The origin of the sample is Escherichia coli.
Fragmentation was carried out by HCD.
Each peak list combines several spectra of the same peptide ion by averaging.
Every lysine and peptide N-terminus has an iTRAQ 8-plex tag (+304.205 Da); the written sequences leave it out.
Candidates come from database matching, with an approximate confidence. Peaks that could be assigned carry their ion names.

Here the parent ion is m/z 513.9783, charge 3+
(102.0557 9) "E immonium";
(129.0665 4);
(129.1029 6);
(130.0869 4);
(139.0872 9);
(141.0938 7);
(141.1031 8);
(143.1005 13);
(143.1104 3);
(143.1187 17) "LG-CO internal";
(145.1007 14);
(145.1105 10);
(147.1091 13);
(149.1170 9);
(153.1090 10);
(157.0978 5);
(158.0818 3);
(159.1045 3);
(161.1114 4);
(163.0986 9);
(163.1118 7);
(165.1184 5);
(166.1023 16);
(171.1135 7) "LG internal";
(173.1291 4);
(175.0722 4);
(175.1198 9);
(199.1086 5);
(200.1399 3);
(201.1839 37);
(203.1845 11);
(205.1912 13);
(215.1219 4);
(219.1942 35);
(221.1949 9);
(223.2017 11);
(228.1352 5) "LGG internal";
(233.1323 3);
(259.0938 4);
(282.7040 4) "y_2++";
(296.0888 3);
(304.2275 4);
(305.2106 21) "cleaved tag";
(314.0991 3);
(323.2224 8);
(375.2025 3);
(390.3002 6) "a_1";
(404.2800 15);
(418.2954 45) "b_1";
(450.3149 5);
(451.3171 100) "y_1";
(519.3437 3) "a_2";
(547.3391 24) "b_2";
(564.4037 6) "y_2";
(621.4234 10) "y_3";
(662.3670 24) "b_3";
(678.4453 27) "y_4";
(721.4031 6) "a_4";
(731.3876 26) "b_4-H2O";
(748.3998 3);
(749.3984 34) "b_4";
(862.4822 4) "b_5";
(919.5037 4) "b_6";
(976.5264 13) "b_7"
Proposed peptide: LEN(deam)SLGGIK
Estimated confidence: very high
Modifications: deamidation on N3
Formula: C54[13C]14H118N16[15N]2O21
Order not fixed by the main ion series: none